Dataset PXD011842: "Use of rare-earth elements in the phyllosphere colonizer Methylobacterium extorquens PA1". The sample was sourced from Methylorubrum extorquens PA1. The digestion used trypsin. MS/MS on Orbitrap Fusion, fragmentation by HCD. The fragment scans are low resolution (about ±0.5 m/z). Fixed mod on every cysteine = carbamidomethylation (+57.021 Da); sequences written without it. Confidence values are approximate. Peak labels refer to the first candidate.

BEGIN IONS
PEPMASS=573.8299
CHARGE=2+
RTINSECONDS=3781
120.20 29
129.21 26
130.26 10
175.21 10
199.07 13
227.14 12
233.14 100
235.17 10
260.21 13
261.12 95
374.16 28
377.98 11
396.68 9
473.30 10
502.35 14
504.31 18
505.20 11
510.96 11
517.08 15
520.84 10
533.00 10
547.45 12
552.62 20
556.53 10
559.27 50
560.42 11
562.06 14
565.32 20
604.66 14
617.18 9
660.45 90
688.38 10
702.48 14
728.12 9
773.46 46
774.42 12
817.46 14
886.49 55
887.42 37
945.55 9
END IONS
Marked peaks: 175.21 -> y1+ +R; 502.35 -> y4+ +PTE; 559.27 -> y5+ +G; 660.45 -> y6+ +T; 773.46 -> y7+ +I; 886.49 -> y8+ +L; 261.12 -> b2+ +IF; 374.16 -> b3+ +L; 233.14 -> a2+; 120.20 -> immonium F; 560.42 -> y5+ 13C; 774.42 -> y7+ 13C; 887.42 -> y8+ 13C
Peptide: IFLITGPTER (high)
Modifications: none; Elemental formula: C53H87N13O15; Monoisotopic mass: 1145.6445 Da; Intensity explained: 63%; Backbone bonds with an ion: 6 of 9; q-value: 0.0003